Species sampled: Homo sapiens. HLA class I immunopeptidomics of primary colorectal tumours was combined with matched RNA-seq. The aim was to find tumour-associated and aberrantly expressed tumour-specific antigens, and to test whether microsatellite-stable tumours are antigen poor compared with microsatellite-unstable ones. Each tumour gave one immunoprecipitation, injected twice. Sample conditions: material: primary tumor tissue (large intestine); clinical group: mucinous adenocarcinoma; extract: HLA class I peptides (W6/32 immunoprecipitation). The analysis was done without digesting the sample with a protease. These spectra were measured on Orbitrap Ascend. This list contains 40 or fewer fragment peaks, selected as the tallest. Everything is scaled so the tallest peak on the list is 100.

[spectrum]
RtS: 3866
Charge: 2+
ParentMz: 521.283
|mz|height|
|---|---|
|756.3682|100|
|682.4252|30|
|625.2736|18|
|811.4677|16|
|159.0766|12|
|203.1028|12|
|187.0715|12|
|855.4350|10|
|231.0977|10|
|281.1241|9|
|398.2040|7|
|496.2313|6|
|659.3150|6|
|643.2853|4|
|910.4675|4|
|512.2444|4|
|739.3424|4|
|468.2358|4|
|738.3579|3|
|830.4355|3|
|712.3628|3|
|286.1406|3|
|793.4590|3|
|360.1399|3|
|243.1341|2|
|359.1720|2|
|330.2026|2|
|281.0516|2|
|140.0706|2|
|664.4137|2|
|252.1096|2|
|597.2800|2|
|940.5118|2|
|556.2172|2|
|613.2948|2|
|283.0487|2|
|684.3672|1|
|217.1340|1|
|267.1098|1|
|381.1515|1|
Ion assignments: y3 +PTI (330.2026) | y6 +PRV (682.4252) | y7 +E (811.4677) | y8 +E (940.5118) | b2 +TE (231.0977) | b3 +E (360.1399) | b5 +PR (613.2948) | b6 +V (712.3628) | b8 +PT (910.4675) | y6-H2O (664.4137) | y7-H2O (793.4590) | a2 (203.1028) | a6 (684.3672)
ID: TEEPRVPTI, very high
Explained intensity: 29%
Bond coverage: 6 of 8
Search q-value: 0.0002
Protein match: Sialoadhesin (SIGLEC1, Q9BZZ2)
Protein positions: 136-144
Taxon: Homo sapiens
Residues the ladder does not order: P4-R5, P7-T8
Another precursor seems to contribute: GEVPFNHEI (2+, m/z 521.25): b2 (187.0715) | b3 (286.1406) | y3 (398.2040) | y4 (512.2444) | y5 (659.3150) | y6 (756.3682) | y7 (855.4350)